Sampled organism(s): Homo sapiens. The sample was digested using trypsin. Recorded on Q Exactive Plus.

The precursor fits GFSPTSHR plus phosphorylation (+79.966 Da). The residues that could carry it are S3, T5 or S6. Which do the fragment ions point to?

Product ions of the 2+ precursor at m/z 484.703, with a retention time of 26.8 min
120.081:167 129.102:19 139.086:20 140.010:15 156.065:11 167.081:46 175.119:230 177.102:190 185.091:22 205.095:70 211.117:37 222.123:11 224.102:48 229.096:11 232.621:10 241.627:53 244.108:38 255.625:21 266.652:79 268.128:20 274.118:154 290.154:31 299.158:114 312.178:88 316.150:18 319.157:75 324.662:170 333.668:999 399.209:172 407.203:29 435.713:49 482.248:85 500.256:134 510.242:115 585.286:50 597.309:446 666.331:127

The modification sits at S3, so the peptide is GFS(ph)PTSHR. A modification at S3 accounts for y5²⁺ at 299.158, y4 at 500.256 and y5 at 597.309, whereas one at T5 does not. Compatible with y3 at 399.209, y4 at 500.256 and y5 at 597.309: S3. Not compatible: S6.

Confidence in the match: confident
Ions assigned:
| m/z | ion |
|---|---|
| 175.119 | y1 |
| 312.178 | y2 |
| 399.209 | y3 |
| 500.256 | y4 |
| 597.309 | y5 |
| 299.158 | y5²⁺ |
| 205.095 | b2 |
| 482.248 | y4-H2O |
| 241.627 | y4-H2O²⁺ |
| 290.154 | y5-H2O²⁺ |
| 666.331 | y6-H3PO4 |
| 333.668 | y6-H3PO4²⁺ |
| 407.203 | y7-H3PO4²⁺ |
| 274.118 | b3-H3PO4 |
| 177.102 | a2 |
| 435.713 | p-H3PO4²⁺ |
| 120.081 | immonium F |